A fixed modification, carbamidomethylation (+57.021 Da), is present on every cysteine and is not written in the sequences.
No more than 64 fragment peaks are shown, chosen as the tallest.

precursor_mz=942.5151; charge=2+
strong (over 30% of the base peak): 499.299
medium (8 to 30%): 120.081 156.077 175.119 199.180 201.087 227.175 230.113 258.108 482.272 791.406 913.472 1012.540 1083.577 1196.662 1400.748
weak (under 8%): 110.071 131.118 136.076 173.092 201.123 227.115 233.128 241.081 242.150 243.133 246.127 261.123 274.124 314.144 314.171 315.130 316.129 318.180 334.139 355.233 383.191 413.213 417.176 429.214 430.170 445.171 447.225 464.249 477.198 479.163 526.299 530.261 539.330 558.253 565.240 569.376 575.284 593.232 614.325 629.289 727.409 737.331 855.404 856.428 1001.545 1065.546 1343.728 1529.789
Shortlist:
#1 LLQEGFLAVGELDPLNR 0.99
Mods: none
Formula: C85H138N22O26
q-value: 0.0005
Measured neutral mass: 1883.016 Da
Peak labels: {"Imm-F": 120.081, "y1": 175.119, "a2": 199.180, "b2": 227.175, "int(QE-CO)": 230.113, "int(LQ)": 242.150, "int(EL)": 243.133, "int(QE)": 258.108, "int(QEG)": 315.130, "int(EGF-H2O)": 316.129, "int(GFL)": 318.180, "int(EGF)": 334.139, "b3": 355.233, "int(EGFL)": 447.225, "y4-NH3": 482.272, "y4": 499.299, "y5": 614.325, "y6": 727.409, "y8": 913.472, "y9": 1012.540, "y10": 1083.577, "y11": 1196.662, "y12": 1343.728, "y13": 1400.748, "y14": 1529.789}

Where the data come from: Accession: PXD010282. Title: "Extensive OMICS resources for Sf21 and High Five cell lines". The study covers Spodoptera frugiperda and Trichoplusia ni. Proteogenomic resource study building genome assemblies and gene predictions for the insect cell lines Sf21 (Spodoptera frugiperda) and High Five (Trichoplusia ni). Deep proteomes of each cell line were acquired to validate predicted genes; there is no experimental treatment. The sample: strain: Sf21; material: cells; extract: tryptic peptides, high pH reversed-phase prefractionated; method: MaxQuant Andromeda peak list, HCD FTMS. The protease here was trypsin. Multiply charged fragments may be listed at their singly charged m/z, since the data were charge-deconvoluted.